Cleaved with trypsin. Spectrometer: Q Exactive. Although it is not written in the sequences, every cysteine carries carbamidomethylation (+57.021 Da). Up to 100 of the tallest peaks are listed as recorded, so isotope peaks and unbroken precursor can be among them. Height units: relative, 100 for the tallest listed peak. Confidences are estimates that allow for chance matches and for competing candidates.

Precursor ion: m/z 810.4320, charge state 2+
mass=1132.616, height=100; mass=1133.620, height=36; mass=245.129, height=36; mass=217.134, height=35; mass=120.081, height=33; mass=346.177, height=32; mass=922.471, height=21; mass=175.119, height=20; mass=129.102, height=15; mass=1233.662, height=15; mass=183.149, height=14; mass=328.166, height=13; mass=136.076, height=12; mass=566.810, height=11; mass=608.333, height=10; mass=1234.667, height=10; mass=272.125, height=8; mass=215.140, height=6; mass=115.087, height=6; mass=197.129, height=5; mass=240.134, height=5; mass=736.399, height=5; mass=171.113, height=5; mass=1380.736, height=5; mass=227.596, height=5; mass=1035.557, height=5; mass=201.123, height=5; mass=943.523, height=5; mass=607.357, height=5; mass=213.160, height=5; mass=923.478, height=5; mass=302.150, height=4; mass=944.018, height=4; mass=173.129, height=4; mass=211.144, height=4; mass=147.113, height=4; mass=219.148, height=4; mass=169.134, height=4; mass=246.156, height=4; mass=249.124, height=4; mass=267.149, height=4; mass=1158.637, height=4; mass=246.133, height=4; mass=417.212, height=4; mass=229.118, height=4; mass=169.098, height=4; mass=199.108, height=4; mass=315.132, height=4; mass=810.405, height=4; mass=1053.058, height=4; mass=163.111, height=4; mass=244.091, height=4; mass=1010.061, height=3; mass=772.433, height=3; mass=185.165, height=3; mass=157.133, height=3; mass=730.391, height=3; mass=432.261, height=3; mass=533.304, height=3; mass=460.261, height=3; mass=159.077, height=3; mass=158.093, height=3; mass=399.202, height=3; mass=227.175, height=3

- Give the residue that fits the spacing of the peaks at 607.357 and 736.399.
  The distance between the peaks is 129.042, which fits the residue mass of glutamate (E), 129.043.

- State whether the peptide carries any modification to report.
  Modifications to report: none.

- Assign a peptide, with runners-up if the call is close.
  AAPFTPLWETFLAR (99%)

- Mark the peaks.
  y1+	175.119
y2+	246.156
y5+	607.357
y6+	736.399
y7+	922.471
y8+	1035.557
y9+	1132.616
y9++	566.810
y10+	1233.662
y11+	1380.736
b3+	240.134
y1-NH3+	158.093
y10-H2O++	608.333
y12-H2O++	730.391
a2+	115.087
int(AP)	169.098
int(TP-CO)	171.113
int(PL-CO)	183.149
int(TP)	199.108
int(PL)	211.144
int(PF-CO)	217.134
int(PF)	245.129
int(FT)	249.124
int(PFT-H2O)	328.166
int(PFT)	346.177
int(APFT)	417.212
imm. F	120.081
int(PF) 13C	246.133
y7+ 13C	923.478
y9+ 13C	1133.620
y10+ 13C	1234.667

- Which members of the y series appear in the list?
  y1, y2, y5, y6, y7, y8, y9, y10 and y11.